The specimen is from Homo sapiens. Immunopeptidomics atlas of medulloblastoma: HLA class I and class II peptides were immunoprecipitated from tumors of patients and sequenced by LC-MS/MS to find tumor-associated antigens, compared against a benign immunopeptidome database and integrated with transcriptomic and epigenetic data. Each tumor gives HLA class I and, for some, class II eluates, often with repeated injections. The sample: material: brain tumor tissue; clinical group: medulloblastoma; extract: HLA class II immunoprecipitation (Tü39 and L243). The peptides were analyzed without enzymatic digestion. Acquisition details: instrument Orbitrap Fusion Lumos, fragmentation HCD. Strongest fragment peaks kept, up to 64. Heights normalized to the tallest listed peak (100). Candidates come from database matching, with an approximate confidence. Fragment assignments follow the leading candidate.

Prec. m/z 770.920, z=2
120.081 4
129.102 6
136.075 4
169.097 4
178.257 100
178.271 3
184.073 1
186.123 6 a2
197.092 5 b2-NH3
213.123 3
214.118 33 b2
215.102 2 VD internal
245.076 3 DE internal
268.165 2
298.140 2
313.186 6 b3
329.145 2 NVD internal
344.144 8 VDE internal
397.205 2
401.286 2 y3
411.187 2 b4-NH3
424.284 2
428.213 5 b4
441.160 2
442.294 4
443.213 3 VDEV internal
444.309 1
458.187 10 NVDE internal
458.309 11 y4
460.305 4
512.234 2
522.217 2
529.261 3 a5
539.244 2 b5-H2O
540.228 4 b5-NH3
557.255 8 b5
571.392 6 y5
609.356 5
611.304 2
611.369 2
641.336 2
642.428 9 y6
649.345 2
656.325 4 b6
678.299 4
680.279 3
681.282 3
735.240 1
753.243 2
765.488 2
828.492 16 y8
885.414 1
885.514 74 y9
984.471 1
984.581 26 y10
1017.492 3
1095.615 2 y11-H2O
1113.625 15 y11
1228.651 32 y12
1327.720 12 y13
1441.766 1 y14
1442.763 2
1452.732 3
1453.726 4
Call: VNVDEVGGEALGRLL
Confidence: 0.99
Modifications: none
Elemental formula: C66H113N19O23
Monoisotopic mass: 1539.8257 Da
Share of listed intensity explained: 63%
Backbone bonds with an ion: 11 of 14
Source protein: Hemoglobin subunit beta (HBB, P68871)